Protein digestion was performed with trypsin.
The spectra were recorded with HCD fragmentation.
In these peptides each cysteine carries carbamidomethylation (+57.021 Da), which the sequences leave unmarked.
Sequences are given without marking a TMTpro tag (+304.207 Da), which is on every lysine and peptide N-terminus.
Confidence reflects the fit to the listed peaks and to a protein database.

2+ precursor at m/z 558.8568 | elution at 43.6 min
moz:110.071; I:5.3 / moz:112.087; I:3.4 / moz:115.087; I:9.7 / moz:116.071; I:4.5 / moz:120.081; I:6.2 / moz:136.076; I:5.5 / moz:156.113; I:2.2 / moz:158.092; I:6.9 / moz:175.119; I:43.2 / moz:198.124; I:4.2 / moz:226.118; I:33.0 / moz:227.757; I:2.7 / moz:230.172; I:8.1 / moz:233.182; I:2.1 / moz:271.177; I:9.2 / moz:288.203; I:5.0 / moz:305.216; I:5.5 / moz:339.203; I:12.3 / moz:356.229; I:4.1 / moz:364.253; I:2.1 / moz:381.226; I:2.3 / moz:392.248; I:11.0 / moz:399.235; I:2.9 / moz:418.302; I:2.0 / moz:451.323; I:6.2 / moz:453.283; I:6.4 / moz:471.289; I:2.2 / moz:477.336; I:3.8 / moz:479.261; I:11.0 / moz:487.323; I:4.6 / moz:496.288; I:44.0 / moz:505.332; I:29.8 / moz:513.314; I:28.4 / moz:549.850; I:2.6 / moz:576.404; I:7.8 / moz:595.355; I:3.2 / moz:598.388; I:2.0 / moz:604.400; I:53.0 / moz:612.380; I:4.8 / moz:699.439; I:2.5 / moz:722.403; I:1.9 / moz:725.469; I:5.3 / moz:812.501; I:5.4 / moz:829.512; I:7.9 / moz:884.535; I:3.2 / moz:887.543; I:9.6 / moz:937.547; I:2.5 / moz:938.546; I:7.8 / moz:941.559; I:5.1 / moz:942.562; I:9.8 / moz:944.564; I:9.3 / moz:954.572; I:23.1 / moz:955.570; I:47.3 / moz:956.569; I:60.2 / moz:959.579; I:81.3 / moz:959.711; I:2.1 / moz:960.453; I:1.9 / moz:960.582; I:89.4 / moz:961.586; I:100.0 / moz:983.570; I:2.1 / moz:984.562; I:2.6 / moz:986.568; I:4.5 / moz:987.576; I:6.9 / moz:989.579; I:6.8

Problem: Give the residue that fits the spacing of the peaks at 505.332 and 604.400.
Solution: Observed 99.068, residue mass 99.068, matched to valine (V).

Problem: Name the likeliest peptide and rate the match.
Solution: {"SLVPQLR": "high"}

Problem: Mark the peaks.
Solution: imm. R-NH3 (112.09), y1-NH3+ (158.09), y1+ (175.12), y2-NH3+ (271.18), y2+ (288.20), tag ion (305.22), int PQL (339.20), a1+ (364.25), b1+ (392.25), y3-NH3+ (399.24), a2+ (477.34), b2-H2O+ (487.32), y4-NH3+ (496.29), b2+ (505.33), y4+ (513.31), prec-H2O++ (549.85), a3+ (576.40), y5-NH3+ (595.36), b3+ (604.40), y5+ (612.38), y6+ (725.47), b5+ (829.51)

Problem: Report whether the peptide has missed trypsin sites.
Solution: The peptide contains none.